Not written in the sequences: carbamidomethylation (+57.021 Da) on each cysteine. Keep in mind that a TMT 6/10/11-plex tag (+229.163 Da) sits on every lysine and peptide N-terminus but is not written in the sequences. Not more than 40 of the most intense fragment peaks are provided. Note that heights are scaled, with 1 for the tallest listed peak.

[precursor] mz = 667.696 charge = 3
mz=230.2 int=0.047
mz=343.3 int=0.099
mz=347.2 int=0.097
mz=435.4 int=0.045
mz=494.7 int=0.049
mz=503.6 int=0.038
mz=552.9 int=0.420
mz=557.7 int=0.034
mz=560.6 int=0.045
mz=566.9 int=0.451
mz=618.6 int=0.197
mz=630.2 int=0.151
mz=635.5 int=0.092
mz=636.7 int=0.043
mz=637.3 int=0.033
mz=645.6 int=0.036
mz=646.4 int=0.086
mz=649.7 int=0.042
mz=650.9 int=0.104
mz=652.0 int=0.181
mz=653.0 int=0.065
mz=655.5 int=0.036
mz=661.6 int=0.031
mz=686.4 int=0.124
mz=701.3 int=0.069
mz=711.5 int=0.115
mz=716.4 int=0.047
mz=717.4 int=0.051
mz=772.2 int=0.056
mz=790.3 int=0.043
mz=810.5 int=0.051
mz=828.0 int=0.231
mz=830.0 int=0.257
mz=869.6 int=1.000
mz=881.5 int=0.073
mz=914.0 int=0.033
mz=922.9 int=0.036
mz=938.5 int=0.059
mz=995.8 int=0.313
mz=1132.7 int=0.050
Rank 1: IPAAEVAGGHPAAPADTAR
Assignment confidence: 99%
PTMs: only the fixed ones; Theoretical neutral mass: 2000.0642 Da; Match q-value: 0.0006; Source protein: BRCT domain-containing protein (PAPYR_730, A0ABQ8UUB9); Position in protein: 357-375
Ions assigned: 343.3 (b1), 347.2 (y3), 435.4 (y9^2), 503.6 (y10^2), 566.9 (b10^2), 630.2 (y6), 650.9 (b12^2), 686.4 (b13^2), 701.3 (y7), 711.5 (b5), 810.5 (b6), 828.0 (b16^2), 830.0 (y18^2), 869.6 (y9), 881.5 (b7), 914.0 (b18^2), 938.5 (b8), 995.8 (b9), 1132.7 (b10)

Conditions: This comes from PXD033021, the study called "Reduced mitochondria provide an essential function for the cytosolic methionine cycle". The biological material was derived from Paratrimastix pyriformis. Experimental condition: material: cells; tmt channels: differential centrifugation subcellular fractions (LOPIT). enzyme=trypsin. Setup: Orbitrap Fusion, CID. Fragment tolerance: 0.5 m/z.